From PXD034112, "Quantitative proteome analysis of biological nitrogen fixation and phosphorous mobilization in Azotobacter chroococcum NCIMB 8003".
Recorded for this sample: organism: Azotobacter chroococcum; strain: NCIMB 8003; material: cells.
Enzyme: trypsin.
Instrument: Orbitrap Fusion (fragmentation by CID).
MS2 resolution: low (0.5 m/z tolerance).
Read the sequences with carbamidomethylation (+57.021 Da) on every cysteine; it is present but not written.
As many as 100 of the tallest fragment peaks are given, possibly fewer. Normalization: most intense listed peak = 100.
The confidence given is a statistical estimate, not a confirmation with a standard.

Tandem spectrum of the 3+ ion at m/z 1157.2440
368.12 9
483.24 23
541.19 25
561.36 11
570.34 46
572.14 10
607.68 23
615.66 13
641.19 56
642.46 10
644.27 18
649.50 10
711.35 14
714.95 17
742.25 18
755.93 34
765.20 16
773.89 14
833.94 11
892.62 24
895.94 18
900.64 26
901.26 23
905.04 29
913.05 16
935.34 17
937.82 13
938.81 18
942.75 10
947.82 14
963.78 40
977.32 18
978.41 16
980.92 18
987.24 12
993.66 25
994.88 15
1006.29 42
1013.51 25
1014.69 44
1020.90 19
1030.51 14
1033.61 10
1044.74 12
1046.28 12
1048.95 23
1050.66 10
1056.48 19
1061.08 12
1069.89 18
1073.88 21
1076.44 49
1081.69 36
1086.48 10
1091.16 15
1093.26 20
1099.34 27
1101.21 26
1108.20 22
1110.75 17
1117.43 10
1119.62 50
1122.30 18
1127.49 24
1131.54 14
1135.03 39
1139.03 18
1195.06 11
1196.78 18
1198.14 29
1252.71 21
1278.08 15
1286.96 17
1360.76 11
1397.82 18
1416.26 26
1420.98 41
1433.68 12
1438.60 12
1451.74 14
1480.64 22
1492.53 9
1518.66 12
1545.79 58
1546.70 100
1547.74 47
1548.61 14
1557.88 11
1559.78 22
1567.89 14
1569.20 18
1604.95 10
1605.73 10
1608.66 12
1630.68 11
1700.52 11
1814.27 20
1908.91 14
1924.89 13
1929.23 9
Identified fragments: 570.34 -> y5, 641.19 -> y6, 900.64 -> y9, 1013.51 -> y10, 1557.88 -> y15, 1924.89 -> y19, 1056.48 -> y21++, 1545.79 -> b14, 1014.69 -> b19++
Assignment: MQTDTTRENPQGSVPQAADSNLDLSATAPGQLR
Probability: 90%
Molecular formula: C141H233N45O55S
Theoretical neutral mass: 3468.6539 Da
Share of listed intensity explained: 14%
Cleavages seen: 8 of 32
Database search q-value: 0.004
Residues the ladder does not order: M1-G12, S13-V14, P15-A18, S20-D23, S25-T27, P29-R33